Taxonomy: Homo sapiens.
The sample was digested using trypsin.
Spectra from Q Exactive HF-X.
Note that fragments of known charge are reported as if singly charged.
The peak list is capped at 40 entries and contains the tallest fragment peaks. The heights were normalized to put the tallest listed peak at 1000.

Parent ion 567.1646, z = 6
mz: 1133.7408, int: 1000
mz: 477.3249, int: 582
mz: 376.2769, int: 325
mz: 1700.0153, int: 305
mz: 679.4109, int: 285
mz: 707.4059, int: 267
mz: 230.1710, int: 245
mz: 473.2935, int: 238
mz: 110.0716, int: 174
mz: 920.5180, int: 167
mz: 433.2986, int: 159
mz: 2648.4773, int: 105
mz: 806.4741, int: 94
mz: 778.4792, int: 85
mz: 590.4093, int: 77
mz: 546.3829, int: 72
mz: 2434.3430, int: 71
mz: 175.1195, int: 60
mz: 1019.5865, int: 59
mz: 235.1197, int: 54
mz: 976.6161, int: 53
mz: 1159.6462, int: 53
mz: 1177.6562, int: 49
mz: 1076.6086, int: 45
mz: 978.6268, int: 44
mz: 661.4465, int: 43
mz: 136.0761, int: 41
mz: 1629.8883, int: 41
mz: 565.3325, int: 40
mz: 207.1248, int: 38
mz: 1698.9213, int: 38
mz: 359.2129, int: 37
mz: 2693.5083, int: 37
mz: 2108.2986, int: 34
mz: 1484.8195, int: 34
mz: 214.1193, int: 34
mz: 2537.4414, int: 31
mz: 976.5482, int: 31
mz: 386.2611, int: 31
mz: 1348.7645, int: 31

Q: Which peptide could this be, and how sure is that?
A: DK(+229.16)PHVNVGTIGHVDHGK(+229.16)TTLTAAITK(+229.16)
Chance of being right: 0.99
Competing matches: none close

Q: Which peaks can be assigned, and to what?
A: y(2)+ at 477.32 | y(1)+ at 376.28 | a(4)+ at 679.41 | b(4)+ at 707.41 | whole tag at 230.17 | b(2)+ at 473.29 | H immonium at 110.07 | b(6)+ at 920.52 | b(21)-H2O+ at 2648.48 | b(5)+ at 806.47 | a(5)+ at 778.48 | y(3)+ at 590.41 | b(19)-H2O+ at 2434.34 | b(7)+ at 1019.59 | int PH at 235.12 | b(9)-H2O+ at 1159.65 | b(9)+ at 1177.66 | b(8)+ at 1076.61 | y(4)+ at 661.45 | int PH-CO at 207.12 | b(14)+ at 1698.92 | b(12)+ at 1484.82 | int VN at 214.12

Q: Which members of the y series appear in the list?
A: y1, y2, y3 and y4.

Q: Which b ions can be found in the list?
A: b2, b4, b5, b6, b7, b8, b9, b12 and b14.